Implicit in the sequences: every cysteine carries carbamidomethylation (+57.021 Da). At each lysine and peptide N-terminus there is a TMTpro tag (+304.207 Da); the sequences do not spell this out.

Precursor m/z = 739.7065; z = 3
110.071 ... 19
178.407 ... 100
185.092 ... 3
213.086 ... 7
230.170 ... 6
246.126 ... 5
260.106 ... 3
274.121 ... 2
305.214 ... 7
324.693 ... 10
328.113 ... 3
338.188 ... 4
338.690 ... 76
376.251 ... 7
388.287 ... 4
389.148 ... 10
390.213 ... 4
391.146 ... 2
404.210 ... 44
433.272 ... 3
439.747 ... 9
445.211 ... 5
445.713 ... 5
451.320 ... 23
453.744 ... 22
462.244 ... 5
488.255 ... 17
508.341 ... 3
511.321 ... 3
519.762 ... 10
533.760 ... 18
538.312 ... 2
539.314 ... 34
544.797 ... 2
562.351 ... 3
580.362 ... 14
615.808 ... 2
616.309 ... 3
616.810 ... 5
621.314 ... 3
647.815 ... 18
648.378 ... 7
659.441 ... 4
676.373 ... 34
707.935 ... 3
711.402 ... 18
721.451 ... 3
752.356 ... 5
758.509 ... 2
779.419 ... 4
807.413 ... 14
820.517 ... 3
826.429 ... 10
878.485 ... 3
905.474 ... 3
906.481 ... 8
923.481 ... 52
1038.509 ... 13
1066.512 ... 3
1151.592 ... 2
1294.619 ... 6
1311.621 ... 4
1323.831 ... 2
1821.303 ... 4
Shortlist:
1) AYHMVCLDPDMEK: confident
Modified residues: only the fixed ones
Monoisotopic mass: 2216.0925 Da
Precursor mass error: +2.3 ppm
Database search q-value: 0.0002
Protein's organism: Homo sapiens
Precursor neutral mass: 2216.098 Da
Stretches of unproven order: none
Assigned peaks:
- b3++, 338.690
- y5+, 923.481
- b4++, 404.210
- b2+, 539.314
- b3+, 676.373
- y1+, 451.320
- b5++, 453.744
- immonium H, 110.071
- b6++, 533.760
- b8++, 647.815
- y3+, 711.402
- y2+, 580.362
- b4+, 807.413
- y6+, 1038.509
- y4+, 826.429
- y6++, 519.762
- internal CLD, 389.148
- b5+, 906.481
- a3+, 648.378
- b1+, 376.251
- whole tag, 305.214
- internal DP, 213.086
- b8+, 1294.619
- y5++, 462.244
- internal CL-CO, 246.126
- y8+, 1311.621
- a4+, 779.419
- internal VC, 260.106
- y5-H2O+, 905.474
- y2-H2O+, 562.351
- internal DPD, 328.113
- internal DP-CO, 185.092
- b6+, 1066.512
- a5+, 878.485
- a2+, 511.321
- y7+, 1151.592
- internal CL, 274.121
- internal MVC, 391.146

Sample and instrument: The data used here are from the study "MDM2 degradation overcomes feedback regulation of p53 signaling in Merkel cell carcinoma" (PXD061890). The biological material was derived from Homo sapiens. Digestion of the proteins employed trypsin. The fragmentation method was HCD, and the measurements were made on Orbitrap Fusion Lumos.